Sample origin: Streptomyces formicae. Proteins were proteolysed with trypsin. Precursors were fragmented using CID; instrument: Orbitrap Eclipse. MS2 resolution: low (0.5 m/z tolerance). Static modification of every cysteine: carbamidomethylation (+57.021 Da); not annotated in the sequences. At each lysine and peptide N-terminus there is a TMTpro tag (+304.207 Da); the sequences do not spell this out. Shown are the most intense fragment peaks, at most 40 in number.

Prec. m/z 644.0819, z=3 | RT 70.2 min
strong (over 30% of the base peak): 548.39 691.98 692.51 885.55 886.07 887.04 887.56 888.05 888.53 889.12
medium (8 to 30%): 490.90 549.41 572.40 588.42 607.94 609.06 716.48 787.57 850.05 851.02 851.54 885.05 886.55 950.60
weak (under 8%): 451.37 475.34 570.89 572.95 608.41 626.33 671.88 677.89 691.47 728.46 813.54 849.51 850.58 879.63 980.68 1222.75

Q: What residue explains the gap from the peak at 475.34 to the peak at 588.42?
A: The two peaks differ by 113.08; this matches leucine or isoleucine (L/I), residue mass 113.08.

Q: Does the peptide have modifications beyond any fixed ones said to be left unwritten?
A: Nope.

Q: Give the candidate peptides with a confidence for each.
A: {"GLLQAYKPK": "confident"}

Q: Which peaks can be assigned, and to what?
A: 691.98 (b7(2+)); 548.39 (y2); 572.40 (y4(2+)); 549.41 (y2 M+1); 490.90 (y3(2+)); 607.94 (y5(2+)); 787.57 (b5); 588.42 (b3); 716.48 (b4); 950.60 (b6); 475.34 (b2); 728.46 (y7(2+)); 980.68 (y3); 671.88 (y6(2+)); 451.37 (y1)